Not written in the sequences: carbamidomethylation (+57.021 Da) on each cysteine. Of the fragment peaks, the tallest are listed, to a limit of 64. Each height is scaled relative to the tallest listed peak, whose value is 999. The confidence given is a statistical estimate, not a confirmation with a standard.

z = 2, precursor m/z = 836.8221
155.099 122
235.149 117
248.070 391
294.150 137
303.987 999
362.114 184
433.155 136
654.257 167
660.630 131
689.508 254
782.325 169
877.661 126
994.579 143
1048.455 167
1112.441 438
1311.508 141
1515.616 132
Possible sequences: {"SCNAQSDQGAMNDM(ox)K": "98%"}
PTMs: oxidation on M14; Elemental formula: C61H101N21O28S3; Theoretical neutral mass: 1671.6287 Da; Precursor error: +0.6 ppm; Bonds covered: 7 of 14; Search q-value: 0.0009; Organism: Bos taurus
Fragment annotation:
- y10, 1112.441
- b2, 248.070
- b3, 362.114
- y7, 782.325
- y5, 654.257
- y12, 1311.508
- y2, 294.150
- b4, 433.155

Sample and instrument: The sample comes from Bos taurus. Holstein bull calves were fed a high or moderate plane of nutrition for the first 12 weeks of life. Testes parenchyma proteomes were compared to see how early life nutrition affects testicular development. Recorded for this sample: material: testes parenchyma. Digestion of the proteins employed trypsin. MS2 spectra: HCD, acquired on Q Exactive.